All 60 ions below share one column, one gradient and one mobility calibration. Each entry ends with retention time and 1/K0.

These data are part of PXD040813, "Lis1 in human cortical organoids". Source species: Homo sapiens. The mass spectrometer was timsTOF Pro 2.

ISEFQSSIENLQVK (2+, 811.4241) RT 53.6 min; 1/K0 = 1.022
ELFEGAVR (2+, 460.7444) RT 32.9 min; 1/K0 = 0.763
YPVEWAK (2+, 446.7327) RT 30.7 min; 1/K0 = 0.770
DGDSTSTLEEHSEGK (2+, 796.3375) RT 12.0 min; 1/K0 = 0.966
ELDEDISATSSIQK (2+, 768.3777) RT 37.5 min; 1/K0 = 0.972
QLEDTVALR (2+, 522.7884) RT 32.0 min; 1/K0 = 0.842
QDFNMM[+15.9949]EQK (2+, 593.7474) RT 16.7 min; 1/K0 = 0.862
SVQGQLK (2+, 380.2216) RT 5.4 min; 1/K0 = 0.706
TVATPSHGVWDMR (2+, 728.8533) RT 34.4 min; 1/K0 = 0.999
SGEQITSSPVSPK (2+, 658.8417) RT 21.7 min; 1/K0 = 0.923
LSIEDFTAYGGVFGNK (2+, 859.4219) RT 76.5 min; 1/K0 = 1.038
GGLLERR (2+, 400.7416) RT 7.6 min; 1/K0 = 0.748
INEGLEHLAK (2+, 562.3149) RT 20.2 min; 1/K0 = 0.891
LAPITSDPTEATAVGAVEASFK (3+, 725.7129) RT 68.9 min; 1/K0 = 0.962
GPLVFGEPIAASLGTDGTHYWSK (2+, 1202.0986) RT 73.4 min; 1/K0 = 1.240
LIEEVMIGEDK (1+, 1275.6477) RT 48.4 min; 1/K0 = 1.537
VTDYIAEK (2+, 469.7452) RT 26.7 min; 1/K0 = 0.791
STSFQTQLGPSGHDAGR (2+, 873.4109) RT 23.1 min; 1/K0 = 1.017
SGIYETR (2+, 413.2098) RT 9.6 min; 1/K0 = 0.748
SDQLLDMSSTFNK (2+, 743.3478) RT 53.4 min; 1/K0 = 0.947
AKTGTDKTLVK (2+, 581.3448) RT 3.5 min; 1/K0 = 0.875
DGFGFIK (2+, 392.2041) RT 48.3 min; 1/K0 = 0.714
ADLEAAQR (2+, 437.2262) RT 8.3 min; 1/K0 = 0.763
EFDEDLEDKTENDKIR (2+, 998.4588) RT 30.9 min; 1/K0 = 1.095
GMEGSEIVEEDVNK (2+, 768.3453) RT 35.9 min; 1/K0 = 0.976
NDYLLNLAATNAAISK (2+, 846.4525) RT 62.6 min; 1/K0 = 1.052
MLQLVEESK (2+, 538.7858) RT 35.2 min; 1/K0 = 0.837
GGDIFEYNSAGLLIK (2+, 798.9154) RT 66.6 min; 1/K0 = 1.006
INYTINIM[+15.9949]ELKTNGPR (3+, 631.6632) RT 84.9 min; 1/K0 = 0.898
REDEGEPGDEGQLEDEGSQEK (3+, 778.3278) RT 19.9 min; 1/K0 = 0.846
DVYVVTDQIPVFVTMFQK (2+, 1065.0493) RT 99.0 min; 1/K0 = 1.165
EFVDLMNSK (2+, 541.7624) RT 45.0 min; 1/K0 = 0.828
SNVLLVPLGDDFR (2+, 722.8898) RT 69.6 min; 1/K0 = 0.941
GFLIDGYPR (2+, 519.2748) RT 50.7 min; 1/K0 = 0.837
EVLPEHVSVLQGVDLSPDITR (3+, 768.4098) RT 66.7 min; 1/K0 = 0.901
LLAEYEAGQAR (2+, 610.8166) RT 27.1 min; 1/K0 = 0.878
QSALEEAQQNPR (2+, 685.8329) RT 15.5 min; 1/K0 = 0.914
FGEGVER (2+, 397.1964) RT 11.9 min; 1/K0 = 0.735
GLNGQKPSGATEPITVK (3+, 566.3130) RT 23.2 min; 1/K0 = 0.789
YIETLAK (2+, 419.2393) RT 19.7 min; 1/K0 = 0.774
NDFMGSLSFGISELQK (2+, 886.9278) RT 76.3 min; 1/K0 = 1.067
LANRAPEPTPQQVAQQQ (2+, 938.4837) RT 27.3 min; 1/K0 = 1.074
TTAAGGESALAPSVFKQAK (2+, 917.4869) RT 36.7 min; 1/K0 = 1.136
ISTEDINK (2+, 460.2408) RT 11.9 min; 1/K0 = 0.764
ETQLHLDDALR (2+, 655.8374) RT 37.4 min; 1/K0 = 0.923
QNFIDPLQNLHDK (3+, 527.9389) RT 50.4 min; 1/K0 = 0.807
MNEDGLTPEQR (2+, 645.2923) RT 20.2 min; 1/K0 = 0.877
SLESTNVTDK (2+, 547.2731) RT 13.0 min; 1/K0 = 0.815
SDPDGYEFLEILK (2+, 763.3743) RT 76.1 min; 1/K0 = 0.959
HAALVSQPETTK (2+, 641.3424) RT 10.7 min; 1/K0 = 0.899
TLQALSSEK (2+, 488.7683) RT 15.5 min; 1/K0 = 0.813
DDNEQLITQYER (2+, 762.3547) RT 42.3 min; 1/K0 = 0.965
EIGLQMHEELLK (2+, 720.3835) RT 48.4 min; 1/K0 = 0.992
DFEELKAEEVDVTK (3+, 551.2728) RT 46.8 min; 1/K0 = 0.779
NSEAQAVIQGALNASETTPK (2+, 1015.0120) RT 57.7 min; 1/K0 = 1.123
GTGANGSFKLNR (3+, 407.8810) RT 12.7 min; 1/K0 = 0.658
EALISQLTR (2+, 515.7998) RT 42.1 min; 1/K0 = 0.825
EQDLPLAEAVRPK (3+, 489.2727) RT 40.2 min; 1/K0 = 0.784
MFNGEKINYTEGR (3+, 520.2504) RT 28.4 min; 1/K0 = 0.809
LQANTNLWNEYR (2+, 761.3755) RT 47.1 min; 1/K0 = 0.978